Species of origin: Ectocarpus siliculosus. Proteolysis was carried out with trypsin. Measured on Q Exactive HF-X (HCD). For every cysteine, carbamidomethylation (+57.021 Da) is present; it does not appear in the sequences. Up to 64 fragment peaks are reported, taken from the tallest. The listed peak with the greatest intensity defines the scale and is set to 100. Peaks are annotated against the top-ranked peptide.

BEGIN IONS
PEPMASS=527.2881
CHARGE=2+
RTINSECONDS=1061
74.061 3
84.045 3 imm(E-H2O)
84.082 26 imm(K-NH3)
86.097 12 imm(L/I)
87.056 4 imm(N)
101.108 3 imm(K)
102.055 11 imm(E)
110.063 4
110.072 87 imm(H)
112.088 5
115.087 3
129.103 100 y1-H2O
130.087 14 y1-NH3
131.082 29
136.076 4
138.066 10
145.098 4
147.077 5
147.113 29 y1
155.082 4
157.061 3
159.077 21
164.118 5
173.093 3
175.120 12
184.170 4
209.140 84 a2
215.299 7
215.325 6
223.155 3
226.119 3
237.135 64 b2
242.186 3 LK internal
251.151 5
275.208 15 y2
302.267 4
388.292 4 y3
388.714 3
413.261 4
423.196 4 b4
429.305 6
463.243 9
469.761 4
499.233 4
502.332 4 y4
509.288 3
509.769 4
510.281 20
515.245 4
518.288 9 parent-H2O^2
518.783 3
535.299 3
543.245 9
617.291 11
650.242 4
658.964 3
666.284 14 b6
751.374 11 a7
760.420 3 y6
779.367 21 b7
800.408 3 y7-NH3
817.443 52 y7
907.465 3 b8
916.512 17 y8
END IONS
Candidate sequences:
#1 HVGEENLKK: firm
Elemental formula: C45H76N14O15
Calculated monoisotopic mass: 1052.5615 Da
Precursor error: +0.2 ppm
Intensity explained: 71%
Backbone bonds with an ion: 8 of 8
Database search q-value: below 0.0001
From protein: Phosphomannomutase (Esi_0315_0030, D7FWW3)
Protein positions: 91-99
Neutral mass: 1052.562 Da